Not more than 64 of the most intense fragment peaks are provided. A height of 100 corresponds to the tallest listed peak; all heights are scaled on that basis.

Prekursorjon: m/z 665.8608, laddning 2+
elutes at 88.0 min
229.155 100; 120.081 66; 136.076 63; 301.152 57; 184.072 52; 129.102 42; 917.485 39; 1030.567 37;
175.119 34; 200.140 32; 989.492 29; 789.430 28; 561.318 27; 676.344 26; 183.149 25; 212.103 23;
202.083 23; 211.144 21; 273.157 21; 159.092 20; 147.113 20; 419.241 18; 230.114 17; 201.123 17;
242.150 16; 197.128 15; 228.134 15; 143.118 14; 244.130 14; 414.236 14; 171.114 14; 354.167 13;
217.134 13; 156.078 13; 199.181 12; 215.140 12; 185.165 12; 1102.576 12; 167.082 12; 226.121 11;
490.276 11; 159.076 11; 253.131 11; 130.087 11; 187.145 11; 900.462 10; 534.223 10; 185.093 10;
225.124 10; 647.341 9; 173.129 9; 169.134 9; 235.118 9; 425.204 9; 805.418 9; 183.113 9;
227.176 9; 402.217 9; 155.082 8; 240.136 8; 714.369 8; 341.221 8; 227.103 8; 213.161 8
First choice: [Carbamyl]-SAVIQIDAAPFR
Chance of being right: 0.90
PTMs: carbamylation on the N-terminus
Elemental formula: C59H95N17O18
Monoisotopic mass: 1329.7041 Da
Explained intensity: 38%
Cleavages seen: 9 of 11
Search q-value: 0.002
Residues the ladder does not order: S1-A2, P10-F11
Fragment ions: 120.081 = imm F, 175.119 = y1, 184.072 = b2-H2O, 202.083 = b2, 240.136 = int AAP, 273.157 = a3, 301.152 = b3, 341.221 = int VIQ, 402.217 = y3-NH3, 414.236 = b4, 419.241 = y3, 490.276 = y4, 561.318 = y5, 676.344 = y6, 789.430 = y7, 900.462 = y8-NH3, 917.485 = y8, 1030.567 = y9

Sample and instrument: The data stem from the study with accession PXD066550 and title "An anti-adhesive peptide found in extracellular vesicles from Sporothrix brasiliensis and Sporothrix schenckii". Species: Sporothrix sp. Proteolysis: trypsin. Peptides were fragmented with HCD and the spectra were recorded on Orbitrap Exploris 480.